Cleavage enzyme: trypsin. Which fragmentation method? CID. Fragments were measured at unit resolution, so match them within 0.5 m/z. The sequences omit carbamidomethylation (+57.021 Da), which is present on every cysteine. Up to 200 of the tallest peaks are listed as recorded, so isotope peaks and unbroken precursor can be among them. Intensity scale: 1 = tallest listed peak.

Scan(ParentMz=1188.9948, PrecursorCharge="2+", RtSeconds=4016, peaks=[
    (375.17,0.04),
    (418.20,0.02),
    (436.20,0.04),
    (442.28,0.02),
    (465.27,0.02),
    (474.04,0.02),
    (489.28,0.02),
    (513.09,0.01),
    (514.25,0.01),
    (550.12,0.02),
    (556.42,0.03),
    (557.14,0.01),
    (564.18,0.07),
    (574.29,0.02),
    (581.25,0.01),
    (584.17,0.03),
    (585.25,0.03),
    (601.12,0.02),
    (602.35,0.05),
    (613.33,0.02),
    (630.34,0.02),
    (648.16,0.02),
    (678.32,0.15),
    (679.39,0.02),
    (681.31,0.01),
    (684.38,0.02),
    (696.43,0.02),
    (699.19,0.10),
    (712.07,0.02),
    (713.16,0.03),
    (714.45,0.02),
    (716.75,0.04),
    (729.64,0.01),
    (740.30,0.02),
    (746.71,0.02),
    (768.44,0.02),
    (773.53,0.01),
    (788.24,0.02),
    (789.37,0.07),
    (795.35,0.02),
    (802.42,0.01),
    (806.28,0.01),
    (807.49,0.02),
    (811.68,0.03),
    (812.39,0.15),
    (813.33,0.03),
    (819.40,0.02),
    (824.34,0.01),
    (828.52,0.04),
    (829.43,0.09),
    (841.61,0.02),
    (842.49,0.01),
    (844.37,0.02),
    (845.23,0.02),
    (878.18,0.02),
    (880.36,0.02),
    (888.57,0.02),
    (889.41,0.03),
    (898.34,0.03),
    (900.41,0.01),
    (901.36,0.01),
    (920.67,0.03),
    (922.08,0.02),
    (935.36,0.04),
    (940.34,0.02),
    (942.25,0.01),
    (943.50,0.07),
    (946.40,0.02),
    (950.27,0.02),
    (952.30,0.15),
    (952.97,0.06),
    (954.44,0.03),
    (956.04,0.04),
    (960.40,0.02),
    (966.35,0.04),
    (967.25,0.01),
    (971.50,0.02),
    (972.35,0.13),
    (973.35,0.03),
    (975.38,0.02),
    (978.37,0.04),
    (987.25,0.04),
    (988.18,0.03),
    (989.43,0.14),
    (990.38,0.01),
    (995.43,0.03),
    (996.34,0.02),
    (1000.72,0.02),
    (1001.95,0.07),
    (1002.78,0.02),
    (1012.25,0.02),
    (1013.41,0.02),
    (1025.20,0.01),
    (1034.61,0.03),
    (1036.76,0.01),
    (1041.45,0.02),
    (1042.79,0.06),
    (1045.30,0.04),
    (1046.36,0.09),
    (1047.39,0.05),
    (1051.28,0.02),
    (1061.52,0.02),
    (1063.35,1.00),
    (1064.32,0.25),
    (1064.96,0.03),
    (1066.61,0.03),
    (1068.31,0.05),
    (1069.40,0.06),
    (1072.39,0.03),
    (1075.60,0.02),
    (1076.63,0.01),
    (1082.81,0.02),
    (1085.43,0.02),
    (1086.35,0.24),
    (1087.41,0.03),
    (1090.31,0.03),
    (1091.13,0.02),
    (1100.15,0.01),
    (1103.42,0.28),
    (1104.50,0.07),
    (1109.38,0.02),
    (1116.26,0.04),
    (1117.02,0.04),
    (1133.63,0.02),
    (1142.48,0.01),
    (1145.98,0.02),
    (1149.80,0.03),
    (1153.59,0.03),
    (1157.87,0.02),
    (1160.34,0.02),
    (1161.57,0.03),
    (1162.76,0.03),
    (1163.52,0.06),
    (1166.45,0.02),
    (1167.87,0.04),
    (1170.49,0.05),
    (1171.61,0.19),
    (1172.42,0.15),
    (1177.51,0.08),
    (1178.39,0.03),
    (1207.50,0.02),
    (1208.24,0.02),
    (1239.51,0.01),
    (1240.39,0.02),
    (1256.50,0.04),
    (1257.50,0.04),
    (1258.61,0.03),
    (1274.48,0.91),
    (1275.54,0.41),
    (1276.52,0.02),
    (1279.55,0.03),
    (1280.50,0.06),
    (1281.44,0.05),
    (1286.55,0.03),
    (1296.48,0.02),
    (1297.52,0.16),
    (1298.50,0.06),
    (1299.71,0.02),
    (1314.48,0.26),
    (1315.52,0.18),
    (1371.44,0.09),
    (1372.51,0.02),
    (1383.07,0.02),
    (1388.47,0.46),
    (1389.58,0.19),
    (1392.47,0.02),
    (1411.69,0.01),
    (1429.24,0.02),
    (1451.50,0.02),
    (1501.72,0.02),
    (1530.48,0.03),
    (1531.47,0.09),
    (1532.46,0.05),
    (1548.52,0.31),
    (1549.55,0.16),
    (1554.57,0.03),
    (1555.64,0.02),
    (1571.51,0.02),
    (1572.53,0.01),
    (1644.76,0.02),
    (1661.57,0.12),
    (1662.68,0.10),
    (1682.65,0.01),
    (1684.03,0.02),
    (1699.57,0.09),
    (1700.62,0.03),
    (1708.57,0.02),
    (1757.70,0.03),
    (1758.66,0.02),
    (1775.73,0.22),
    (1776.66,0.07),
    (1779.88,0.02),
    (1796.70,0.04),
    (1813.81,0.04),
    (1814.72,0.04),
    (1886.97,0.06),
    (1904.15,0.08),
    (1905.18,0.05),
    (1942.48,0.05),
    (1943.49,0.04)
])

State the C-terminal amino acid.
Lysine, K.

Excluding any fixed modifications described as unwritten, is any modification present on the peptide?
None to report.

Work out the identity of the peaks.
436.20	y3
564.18	y5
678.32	y6
966.35	y8
1063.35	y9
1177.51	y10
1274.48	y11
1388.47	y12
1548.52	y13
1661.57	y14
1775.73	y15
952.30	y16 2+
375.17	b3
602.35	b5
829.43	b7
989.43	b8
1103.42	b9
1314.48	b11
1699.57	b14
1813.81	b15
1046.36	y9-NH3
1256.50	y11-H2O
1257.50	y11-NH3
1371.44	y12-NH3
1530.48	y13-H2O
1531.47	y13-NH3
1757.70	y15-H2O
584.17	b5-H2O
699.19	b6-NH3
812.39	b7-NH3
972.35	b8-NH3
1085.43	b9-H2O
1086.35	b9-NH3
1296.48	b11-H2O
1297.52	b11-NH3
1554.57	b13-NH3
1796.70	b15-NH3
574.29	a5
1286.55	a11
679.39	y6 iso1
813.33	b7-NH3 iso1
967.25	y8 iso1
973.35	b8-NH3 iso1
990.38	b8 iso1
1047.39	y9-NH3 iso1
1064.32	y9 iso1
1087.41	b9-NH3 iso1
1104.50	b9 iso1
1178.39	y10 iso1
1258.61	y11-NH3 iso1
1275.54	y11 iso1
1298.50	b11-NH3 iso1
1315.52	b11 iso1
1372.51	y12-NH3 iso1
1389.58	y12 iso1
1532.46	y13-NH3 iso1
1549.55	y13 iso1
1555.64	b13-NH3 iso1
1662.68	y14 iso1
1700.62	b14 iso1
1776.66	y15 iso1
1814.72	b15 iso1

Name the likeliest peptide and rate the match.
CDVVQNLCNPNPCQNGAECK - secure, 99%

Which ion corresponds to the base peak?
The peak at m/z 1063.35 belongs to y9, i.e. the last 9 residues (PCQNGAECK), charge 1+.

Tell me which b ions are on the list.
b3, b5, b7, b8, b9, b11, b14 and b15.